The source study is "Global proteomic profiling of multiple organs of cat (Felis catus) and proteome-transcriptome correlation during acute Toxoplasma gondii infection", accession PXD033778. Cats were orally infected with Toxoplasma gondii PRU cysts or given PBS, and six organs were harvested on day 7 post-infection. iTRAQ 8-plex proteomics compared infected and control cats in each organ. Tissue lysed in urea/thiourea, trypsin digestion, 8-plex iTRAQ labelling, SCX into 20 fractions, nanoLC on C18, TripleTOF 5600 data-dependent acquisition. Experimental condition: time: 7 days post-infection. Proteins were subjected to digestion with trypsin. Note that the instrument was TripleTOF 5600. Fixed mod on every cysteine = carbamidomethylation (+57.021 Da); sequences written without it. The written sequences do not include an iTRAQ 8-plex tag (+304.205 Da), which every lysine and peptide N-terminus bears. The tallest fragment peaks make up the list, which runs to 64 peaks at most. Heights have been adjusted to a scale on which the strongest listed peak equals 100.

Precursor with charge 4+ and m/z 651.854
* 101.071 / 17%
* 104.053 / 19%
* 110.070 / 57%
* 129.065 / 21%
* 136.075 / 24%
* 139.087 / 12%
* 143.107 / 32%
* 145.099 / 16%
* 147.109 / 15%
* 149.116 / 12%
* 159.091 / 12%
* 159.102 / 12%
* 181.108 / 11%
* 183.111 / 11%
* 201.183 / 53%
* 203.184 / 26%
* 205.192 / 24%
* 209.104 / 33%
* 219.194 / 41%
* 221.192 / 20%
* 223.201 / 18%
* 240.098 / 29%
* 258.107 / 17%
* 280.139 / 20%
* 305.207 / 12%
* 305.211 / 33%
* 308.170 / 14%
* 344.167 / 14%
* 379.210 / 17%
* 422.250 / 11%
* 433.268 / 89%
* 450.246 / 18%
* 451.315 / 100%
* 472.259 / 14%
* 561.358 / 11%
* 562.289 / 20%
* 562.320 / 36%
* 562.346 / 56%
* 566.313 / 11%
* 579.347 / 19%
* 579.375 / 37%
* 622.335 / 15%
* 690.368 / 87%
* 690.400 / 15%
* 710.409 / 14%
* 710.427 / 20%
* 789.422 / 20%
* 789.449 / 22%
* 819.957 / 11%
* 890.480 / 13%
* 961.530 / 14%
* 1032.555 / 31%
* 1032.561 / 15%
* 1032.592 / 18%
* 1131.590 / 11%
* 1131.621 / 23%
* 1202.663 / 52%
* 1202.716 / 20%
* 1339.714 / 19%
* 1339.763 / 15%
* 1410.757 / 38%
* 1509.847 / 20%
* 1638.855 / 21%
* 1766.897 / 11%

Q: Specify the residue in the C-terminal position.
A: K (lysine).

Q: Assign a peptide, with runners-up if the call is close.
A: {"QEQVTAAVAHAVEQQMQK": "99%"}

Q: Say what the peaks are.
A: {"imm(Q)": 101.071, "imm(M)": 104.053, "imm(H)": 110.070, "internal AH-CO": 181.108, "internal AH": 209.104, "internal EQ-H2O": 240.098, "internal EQ": 258.107, "internal AHA": 280.139, "tag ion": 305.211, "internal VAH": 308.170, "internal AVAH": 379.210, "b1": 433.268, "y1": 451.315, "b2": 562.320, "y2-NH3": 562.346, "y2": 579.375, "b3": 690.368, "y3": 710.409, "b4": 789.449, "b13^2": 819.957, "b5": 890.480, "b6": 961.530, "b7": 1032.561, "b8": 1131.621, "b9": 1202.663, "b10": 1339.714, "b11": 1410.757, "b12": 1509.847, "b13": 1638.855}

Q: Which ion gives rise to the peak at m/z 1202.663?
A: The peak at m/z 1202.663 belongs to b9, i.e. the first 9 residues (QEQVTAAVA), charge 1+.